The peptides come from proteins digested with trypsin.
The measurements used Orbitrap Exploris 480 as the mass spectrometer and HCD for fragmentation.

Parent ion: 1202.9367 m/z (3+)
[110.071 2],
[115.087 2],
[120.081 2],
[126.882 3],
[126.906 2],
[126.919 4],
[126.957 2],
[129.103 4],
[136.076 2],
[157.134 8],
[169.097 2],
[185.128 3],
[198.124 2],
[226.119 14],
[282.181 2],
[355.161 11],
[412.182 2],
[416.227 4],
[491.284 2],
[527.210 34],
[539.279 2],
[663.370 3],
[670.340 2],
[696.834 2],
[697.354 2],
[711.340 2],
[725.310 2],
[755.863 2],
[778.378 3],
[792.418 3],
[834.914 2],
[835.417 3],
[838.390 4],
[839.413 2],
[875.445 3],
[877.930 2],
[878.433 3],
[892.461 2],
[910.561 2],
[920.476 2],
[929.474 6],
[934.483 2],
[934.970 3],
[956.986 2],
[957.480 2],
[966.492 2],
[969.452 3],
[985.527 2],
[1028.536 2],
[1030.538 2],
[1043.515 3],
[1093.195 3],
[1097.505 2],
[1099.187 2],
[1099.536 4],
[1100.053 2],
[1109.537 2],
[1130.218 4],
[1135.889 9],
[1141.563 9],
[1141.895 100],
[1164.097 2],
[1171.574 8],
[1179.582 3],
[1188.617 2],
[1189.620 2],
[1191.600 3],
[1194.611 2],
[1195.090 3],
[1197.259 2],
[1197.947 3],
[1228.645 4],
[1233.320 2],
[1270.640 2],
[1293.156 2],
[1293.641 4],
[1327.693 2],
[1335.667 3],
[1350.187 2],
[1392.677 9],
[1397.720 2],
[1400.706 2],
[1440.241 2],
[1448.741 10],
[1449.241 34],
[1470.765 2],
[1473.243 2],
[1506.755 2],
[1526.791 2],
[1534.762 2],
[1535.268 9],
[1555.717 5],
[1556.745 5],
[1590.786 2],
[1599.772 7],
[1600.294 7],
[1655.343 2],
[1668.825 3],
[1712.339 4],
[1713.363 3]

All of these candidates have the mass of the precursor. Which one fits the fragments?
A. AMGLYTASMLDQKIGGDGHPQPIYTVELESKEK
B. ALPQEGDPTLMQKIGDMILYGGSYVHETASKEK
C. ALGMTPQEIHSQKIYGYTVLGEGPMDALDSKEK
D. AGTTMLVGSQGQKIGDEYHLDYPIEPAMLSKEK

Candidate B: ALPQEGDPTLMQKIGDMILYGGSYVHETASKEK. Matched b and y ions by option: 2 for A, 22 for B, 3 for C and 1 for D.

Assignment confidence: 0.99
Assignments:
110.071 → Imm-H
129.103 → y(1)-H2O
136.076 → Imm-Y
157.134 → a(2)
185.128 → b(2)
282.181 → b(3)
491.284 → y(4)
539.279 → b(5)
663.370 → y(6)
696.834 → y(13)^2
711.340 → b(7)
778.378 → y(14)^2
792.418 → y(7)
834.914 → y(15)^2
835.417 → y(15)^2 iso1
839.413 → b(16)-NH3^2
929.474 → y(8)
956.986 → y(17)^2
957.480 → y(17)^2 iso1
1028.536 → y(9)
1099.536 → y(20)^2
1141.563 → y(31)^3
1191.600 → y(10)
1197.259 → parent-NH3^3
1293.156 → y(23)^2
1335.667 → y(12)
1392.677 → y(13)
1440.241 → y(26)-NH3^2
1448.741 → y(26)^2
1449.241 → y(26)^2 iso1
1534.762 → y(28)^2
1555.717 → y(14)
1590.786 → y(29)-NH3^2
1668.825 → y(15)